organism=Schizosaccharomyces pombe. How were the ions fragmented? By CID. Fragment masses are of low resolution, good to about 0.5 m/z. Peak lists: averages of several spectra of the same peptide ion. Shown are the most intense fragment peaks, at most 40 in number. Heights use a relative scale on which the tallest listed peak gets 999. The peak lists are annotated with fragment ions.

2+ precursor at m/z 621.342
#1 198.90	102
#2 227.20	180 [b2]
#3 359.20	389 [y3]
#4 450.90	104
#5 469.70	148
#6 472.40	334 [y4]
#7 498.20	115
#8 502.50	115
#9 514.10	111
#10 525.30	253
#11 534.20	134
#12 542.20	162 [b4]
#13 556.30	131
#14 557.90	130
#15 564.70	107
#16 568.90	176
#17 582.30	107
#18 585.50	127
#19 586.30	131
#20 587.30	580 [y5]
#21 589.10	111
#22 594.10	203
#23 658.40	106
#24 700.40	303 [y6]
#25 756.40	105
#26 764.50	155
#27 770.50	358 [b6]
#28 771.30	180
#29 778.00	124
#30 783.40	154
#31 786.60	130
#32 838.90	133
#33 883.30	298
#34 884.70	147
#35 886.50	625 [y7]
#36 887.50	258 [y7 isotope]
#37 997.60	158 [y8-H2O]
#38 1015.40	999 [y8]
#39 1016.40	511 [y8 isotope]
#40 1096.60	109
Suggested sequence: ILEWLDLPDK [0.99]
Molecular formula: C59H92N12O17 | Theoretical neutral mass: 1240.6703 Da | Bond coverage: 6 of 9 | Source protein: Uncharacterized pyrophosphatase/phosphodiesterase C725.05c (SPBC725.05c, O94323) | Taxon: Schizosaccharomyces pombe | Order not shown by the fragments: P8-K10